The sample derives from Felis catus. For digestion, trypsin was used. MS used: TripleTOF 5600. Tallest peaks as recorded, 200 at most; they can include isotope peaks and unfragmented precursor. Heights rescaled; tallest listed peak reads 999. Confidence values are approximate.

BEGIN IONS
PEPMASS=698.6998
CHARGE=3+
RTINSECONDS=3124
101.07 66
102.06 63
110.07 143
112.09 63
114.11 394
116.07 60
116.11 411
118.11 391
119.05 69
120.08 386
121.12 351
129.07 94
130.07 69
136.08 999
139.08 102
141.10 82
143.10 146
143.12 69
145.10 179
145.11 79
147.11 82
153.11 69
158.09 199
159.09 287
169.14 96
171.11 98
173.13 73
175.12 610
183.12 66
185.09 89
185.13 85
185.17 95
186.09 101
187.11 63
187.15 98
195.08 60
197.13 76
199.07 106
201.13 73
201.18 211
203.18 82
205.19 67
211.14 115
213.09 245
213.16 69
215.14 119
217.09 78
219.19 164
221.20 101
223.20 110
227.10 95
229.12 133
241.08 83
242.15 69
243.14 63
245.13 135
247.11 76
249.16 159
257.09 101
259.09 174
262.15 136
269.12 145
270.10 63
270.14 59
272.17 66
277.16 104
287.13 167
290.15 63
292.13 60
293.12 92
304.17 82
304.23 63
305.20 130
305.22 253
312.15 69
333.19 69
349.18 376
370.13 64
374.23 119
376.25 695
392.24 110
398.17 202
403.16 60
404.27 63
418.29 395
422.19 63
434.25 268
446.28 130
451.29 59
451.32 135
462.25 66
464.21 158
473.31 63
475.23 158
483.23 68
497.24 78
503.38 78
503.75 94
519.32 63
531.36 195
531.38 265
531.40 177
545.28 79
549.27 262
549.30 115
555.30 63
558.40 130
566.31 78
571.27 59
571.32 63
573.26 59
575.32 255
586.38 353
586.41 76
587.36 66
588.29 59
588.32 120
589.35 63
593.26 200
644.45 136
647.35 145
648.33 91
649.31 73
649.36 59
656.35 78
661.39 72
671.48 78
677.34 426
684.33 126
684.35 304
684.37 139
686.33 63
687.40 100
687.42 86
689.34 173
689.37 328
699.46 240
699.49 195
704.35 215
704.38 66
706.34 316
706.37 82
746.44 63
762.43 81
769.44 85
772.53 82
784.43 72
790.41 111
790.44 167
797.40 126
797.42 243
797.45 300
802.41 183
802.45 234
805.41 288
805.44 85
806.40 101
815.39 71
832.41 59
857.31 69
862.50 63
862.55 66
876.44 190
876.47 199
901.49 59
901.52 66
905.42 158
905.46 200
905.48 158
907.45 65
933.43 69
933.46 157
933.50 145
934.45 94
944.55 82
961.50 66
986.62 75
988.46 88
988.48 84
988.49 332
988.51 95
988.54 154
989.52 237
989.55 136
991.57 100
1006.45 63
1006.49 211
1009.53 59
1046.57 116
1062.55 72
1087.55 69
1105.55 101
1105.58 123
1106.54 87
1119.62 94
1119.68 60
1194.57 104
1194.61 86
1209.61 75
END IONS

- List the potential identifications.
  [iTRAQ8plex]-EDQLDTVLAVLEDSSR [high, 99%]

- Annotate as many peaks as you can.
  y1 (175.12); b3 (677.34); reporter (116.11); reporter (114.11); reporter (118.11); y3 (349.18); reporter (121.12); b6-18 (988.49); y6 (706.34); y7 (805.41); b1 (434.25); b2 (549.27); cleaved tag (305.22); y9 (989.52); b6 (1006.49); y5 (593.26); b5 (905.46); y1-17 (158.09); y8 (876.44); b4 (790.44); y4 (464.21); y2 (262.15); y2-17 (245.13); b7 (1105.58); a4 (762.43); b7-18 (1087.55); immonium Q (101.07); immonium E (102.06); a3 (649.36)

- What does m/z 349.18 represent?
  The signal at m/z 349.18 corresponds to y3, namely the last 3 residues (SSR), charge 1+.

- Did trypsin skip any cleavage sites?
  It has none.

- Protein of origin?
  Integrator complex subunit 4 (INTS4, A0ABI8AGB6), residues 447 to 462.

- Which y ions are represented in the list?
  y1, y2, y3, y4, y5, y6, y7, y8 and y9.